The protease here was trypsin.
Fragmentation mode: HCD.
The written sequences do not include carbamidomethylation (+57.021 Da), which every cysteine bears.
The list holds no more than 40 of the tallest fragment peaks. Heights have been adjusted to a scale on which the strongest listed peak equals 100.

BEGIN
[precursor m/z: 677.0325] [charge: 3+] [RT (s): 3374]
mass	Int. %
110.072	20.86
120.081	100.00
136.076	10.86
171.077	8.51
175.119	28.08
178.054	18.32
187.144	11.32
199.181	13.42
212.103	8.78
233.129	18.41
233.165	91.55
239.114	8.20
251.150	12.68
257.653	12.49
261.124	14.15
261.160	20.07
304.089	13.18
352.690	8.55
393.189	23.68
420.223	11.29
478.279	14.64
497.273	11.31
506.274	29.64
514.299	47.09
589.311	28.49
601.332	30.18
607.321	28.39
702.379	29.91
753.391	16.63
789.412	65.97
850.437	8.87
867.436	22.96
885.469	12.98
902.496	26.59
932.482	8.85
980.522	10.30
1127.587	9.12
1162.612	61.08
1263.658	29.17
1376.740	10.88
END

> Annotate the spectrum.
175.119 y1 +R | 514.299 y4 +PLE | 257.653 y4^2+ | 601.332 y5 +S | 702.379 y6 +T | 789.412 y7 +S | 902.496 y8 +L | 1162.612 y10 +PY | 1263.658 y11 +T | 1376.740 y12 +L | 261.160 b2 +LF | 1127.587 b10 | 497.273 y4-17 | 885.469 y8-17 | 233.165 a2 | 233.129 internal-PY-28 | 239.114 internal-TH | 251.150 internal-HL | 261.124 internal-PY | 393.189 internal-PGTH | 506.274 internal-PGTHL | 607.321 internal-PGTHLT | 110.072 immonium H | 120.081 immonium F | 136.076 immonium Y

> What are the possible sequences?
LFPGTHLTPYLSTSPLER (99%)

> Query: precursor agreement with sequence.
Since the calculated m/z is 677.0300, the error works out to +3.8 ppm.